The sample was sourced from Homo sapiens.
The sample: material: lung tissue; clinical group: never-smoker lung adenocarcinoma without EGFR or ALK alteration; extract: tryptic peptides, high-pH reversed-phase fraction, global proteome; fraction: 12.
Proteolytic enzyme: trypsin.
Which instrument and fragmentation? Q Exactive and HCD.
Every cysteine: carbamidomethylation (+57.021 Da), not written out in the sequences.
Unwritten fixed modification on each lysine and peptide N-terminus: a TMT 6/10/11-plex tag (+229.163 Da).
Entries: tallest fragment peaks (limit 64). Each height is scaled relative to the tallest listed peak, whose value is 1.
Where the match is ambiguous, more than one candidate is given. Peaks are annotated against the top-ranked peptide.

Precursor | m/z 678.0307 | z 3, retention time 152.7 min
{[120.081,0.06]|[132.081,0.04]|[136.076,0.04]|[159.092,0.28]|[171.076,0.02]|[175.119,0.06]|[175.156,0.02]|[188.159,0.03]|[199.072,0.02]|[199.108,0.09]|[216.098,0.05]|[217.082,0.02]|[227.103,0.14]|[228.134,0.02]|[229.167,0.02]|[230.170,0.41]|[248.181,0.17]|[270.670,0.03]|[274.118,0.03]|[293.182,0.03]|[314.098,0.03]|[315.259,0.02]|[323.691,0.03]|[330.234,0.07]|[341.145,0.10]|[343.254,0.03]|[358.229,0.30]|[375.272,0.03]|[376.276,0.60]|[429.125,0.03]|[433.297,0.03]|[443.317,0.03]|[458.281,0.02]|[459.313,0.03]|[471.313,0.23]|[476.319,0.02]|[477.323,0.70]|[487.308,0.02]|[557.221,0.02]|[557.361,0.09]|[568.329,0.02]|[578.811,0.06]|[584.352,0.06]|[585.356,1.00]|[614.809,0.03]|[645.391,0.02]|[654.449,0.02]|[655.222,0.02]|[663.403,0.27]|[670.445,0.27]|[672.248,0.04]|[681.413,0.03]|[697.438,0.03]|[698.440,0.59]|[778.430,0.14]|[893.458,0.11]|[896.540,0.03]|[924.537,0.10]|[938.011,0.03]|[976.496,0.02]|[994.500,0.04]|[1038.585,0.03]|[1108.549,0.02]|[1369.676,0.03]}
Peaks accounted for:
y1+: 376.276
y2+: 477.323
y3+: 663.403
y4+: 778.430
y5+: 893.458
y6+: 994.500
y7+: 1108.549
b1+: 358.229
b2+: 471.313
b3+: 585.356
b4+: 698.440
b6+: 924.537
b7+: 1038.585
b10+: 1369.676
y2-H2O+: 459.313
y3-H2O+: 645.391
y3-NH3++: 323.691
y6-H2O+: 976.496
b3-NH3+: 568.329
b4-NH3+: 681.413
a1+: 330.234
a2+: 443.317
a3+: 557.361
a4+: 670.445
a6+: 896.540
int. TD-H2O: 199.072
int. PE-CO: 199.108
int. NT: 216.098
int. TD: 217.082
int. PE: 227.103
int. LN: 228.134
int. PEN: 341.145
int. PENTD: 557.221
int. PENTDD: 672.248
immonium W: 159.092
whole tag: 230.170
Possible peptides:
1. QLNLPENTDDWTK (99%)
Mods: only the fixed ones
Backbone bonds with an ion: 11 of 12
Protein match: Sterile alpha motif domain-containing protein 9 (SAMD9, Q5K651)
Protein positions: 4-16
Organism: Homo sapiens
Neutral mass: 2031.070 Da
Order not shown by the fragments: P5-E6